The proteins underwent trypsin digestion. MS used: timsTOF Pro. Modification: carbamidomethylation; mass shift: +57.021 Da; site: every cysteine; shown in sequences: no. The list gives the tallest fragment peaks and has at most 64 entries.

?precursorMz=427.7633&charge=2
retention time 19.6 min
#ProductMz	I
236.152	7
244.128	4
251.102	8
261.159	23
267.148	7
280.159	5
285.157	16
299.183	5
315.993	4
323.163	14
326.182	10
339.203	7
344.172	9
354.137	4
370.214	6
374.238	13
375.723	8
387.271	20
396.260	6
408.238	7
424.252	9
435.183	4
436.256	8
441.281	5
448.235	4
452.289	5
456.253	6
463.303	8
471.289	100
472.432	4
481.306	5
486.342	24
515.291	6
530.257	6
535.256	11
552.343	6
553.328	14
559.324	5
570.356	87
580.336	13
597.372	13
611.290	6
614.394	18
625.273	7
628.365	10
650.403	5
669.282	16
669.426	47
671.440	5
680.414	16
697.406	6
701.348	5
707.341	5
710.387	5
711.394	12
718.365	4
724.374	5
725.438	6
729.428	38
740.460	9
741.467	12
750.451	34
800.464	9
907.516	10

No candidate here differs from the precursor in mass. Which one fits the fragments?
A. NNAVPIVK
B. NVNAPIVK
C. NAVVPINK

C

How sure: probable, 90%
Labelled peaks: y2 +NK 261.159; y3 +I 374.238; y4 +P 471.289; y4^2 236.152; y5 +V 570.356; y6 +V 669.426; y7 +A 740.460; b3 +NAV 285.157; y2-NH3 244.128; y5-NH3 553.328; b3-H2O 267.148; int(VPIN) 424.252